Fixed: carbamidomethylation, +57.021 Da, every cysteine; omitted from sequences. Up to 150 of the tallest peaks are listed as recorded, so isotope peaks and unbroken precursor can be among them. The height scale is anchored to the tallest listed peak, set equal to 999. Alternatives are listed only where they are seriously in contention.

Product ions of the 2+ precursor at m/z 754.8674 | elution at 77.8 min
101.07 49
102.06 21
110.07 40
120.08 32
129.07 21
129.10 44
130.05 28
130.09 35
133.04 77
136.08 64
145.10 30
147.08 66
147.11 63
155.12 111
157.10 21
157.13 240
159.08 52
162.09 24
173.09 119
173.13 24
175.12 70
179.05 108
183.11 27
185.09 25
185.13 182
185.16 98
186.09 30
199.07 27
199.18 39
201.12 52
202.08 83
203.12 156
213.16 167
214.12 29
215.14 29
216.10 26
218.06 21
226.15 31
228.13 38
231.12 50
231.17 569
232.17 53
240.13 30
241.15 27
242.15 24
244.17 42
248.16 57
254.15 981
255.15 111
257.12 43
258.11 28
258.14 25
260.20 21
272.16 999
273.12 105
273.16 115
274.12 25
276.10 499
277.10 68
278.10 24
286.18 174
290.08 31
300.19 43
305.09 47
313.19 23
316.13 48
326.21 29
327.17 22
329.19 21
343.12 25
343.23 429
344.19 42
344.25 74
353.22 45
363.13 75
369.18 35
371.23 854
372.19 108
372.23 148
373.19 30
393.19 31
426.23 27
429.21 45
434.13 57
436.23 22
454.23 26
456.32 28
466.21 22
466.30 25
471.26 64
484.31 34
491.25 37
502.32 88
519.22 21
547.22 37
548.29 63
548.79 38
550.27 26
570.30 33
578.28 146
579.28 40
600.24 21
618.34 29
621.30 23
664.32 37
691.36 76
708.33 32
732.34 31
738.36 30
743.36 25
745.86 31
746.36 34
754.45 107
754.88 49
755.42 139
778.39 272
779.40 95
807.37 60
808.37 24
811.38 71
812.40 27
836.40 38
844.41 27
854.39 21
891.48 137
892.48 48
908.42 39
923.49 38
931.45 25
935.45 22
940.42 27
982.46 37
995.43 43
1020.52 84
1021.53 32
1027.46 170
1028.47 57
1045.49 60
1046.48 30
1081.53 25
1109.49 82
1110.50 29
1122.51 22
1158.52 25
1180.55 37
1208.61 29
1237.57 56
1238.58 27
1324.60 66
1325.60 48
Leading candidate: ALSGCEISISNETK, probability 99%
Modifications: only the fixed ones; Elemental formula: C61H105N17O25S; Calculated monoisotopic mass: 1507.7188 Da; Precursor error: +0.9 ppm; Intensity explained: 37%; Protein: Dolichyl-diphosphooligosaccharide--protein glycosyltransferase subunit 2 (RPN2, P04844); Organism: Homo sapiens; Neutral mass: 1507.720 Da
Assignments: 272.16 b3, 254.15 b3-H2O, 778.39 y7, 157.13 a2, 185.13 b2, 578.28 y5, 891.48 y8, 273.16 b3+i, 255.15 b3-H2O+i, 779.40 y7+i, 1020.52 y9, 133.04 Imm-C(cam), 691.36 y6, 1324.60 y12, 147.11 y1, 248.16 y2, 434.13 internal SGCE, 1237.57 y11, 1325.60 y12+i, 892.48 y8+i, 305.09 internal SGC, 129.10 y1-H2O, 244.17 a3, 579.28 y5+i, 491.25 y4, 1180.55 y10, 130.09 y1-NH3, 746.36 precursor-NH3²⁺, 1021.53 y9+i, 745.86 precursor-H2O²⁺, 240.13 internal LSG-H2O, 1238.58 y11+i, 931.45 b9, 258.14 internal LSG, 102.06 Imm-E, 600.24 b6-H2O
Another precursor seems to contribute: NSNLVGAAHEELQQ (2+), giving 147.08 y1, 202.08 b2, 316.13 b3, 429.21 b4, 854.39 y7, 982.46 y9, 1081.53 y10

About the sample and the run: The biological source of the sample is Homo sapiens. Proteomes of microdissected cells from formalin-fixed paraffin-embedded human colorectal normal mucosa, adenoma and cancer were compared. The design supports comparison of disease groups across patients, with several runs per patient sample. The sample: material: colorectal tissue, microdissected cells (FFPE); clinical group: adenoma. Precursor fragmentation: HCD.